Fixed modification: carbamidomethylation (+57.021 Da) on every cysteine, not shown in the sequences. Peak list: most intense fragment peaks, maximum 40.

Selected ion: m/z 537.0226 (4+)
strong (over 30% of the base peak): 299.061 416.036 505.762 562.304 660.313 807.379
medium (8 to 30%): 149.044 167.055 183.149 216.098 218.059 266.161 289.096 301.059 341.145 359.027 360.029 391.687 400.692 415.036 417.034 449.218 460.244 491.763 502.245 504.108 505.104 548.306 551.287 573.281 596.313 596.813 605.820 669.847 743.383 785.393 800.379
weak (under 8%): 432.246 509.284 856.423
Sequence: HKGHPQDPLLSQFSAM(+15.99)AHK (confidence 0.99)
Explained intensity: 58% | Taxon: Homo sapiens | Order not fixed by the main ion series: H1-K2, G3-H4, P5-D7, M16-K19
Fragment annotation: 502.245 = y4; 573.281 = y5; 660.313 = y6; 807.379 = y7; 266.161 = b2; 460.244 = b4; 800.379 = b7; 400.692 = b7²⁺; 449.218 = b8²⁺; 505.762 = b9²⁺; 562.304 = b10²⁺; 605.820 = b11²⁺; 669.847 = b12²⁺; 743.383 = b13²⁺; 509.284 = y5-CH4SO; 596.313 = y6-CH4SO; 391.687 = b7-H2O²⁺; 596.813 = b11-H2O²⁺; 432.246 = a4; 216.098 = internal SQ; 341.145 = internal PQD; 551.287 = internal PQDPL

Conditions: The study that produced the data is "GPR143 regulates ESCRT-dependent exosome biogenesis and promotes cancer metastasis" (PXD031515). The biological source of the sample is Homo sapiens. Spectra from Q Exactive.